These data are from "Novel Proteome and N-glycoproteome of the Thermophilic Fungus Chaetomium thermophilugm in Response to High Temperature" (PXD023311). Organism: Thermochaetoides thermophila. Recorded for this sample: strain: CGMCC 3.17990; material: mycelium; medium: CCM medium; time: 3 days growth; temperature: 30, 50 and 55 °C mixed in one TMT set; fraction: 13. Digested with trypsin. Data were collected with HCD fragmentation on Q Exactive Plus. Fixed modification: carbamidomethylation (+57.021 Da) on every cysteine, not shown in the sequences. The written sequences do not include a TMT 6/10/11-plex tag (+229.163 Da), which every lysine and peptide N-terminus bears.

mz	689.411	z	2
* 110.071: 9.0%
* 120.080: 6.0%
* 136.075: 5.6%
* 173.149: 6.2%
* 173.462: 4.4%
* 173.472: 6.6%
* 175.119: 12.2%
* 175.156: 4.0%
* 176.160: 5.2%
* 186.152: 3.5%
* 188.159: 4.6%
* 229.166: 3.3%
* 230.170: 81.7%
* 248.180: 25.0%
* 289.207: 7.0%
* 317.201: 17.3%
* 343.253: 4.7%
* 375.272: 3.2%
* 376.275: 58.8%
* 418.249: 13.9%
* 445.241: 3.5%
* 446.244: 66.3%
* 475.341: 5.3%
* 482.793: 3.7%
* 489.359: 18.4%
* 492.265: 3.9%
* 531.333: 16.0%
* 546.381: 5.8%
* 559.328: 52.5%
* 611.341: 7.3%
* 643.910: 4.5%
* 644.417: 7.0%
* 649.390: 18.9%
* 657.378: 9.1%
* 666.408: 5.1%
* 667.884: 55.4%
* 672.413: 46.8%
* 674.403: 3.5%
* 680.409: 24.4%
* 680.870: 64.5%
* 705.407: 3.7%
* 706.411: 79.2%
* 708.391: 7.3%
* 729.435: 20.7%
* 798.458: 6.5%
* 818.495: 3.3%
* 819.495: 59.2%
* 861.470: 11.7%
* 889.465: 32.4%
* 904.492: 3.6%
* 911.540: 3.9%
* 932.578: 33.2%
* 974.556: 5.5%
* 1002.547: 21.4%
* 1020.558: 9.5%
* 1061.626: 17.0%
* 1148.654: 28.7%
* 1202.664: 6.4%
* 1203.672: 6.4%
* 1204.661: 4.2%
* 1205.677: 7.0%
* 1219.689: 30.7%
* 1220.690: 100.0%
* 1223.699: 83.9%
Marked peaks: {"230.170": "tag ion", "706.411": "y4", "446.244": "b2", "819.495": "y5", "376.275": "y1", "559.328": "b3", "672.413": "b4", "932.578": "y6", "889.465": "b6", "680.409": "p-18(2+)", "1002.547": "b7", "729.435": "b5", "649.390": "y3", "489.359": "y2", "317.201": "b1", "1061.626": "y7", "531.333": "a3", "418.249": "a2", "861.470": "a6", "644.417": "a4", "289.207": "a1", "974.556": "a7"}
Possible peptides:
* SEILGCIK (confidence 0.99)
PTMs: only the fixed ones
Molecular formula: C55[13C]8H110N12[15N]2O17S
Theoretical neutral mass: 1376.8103 Da
Explained intensity: 55%
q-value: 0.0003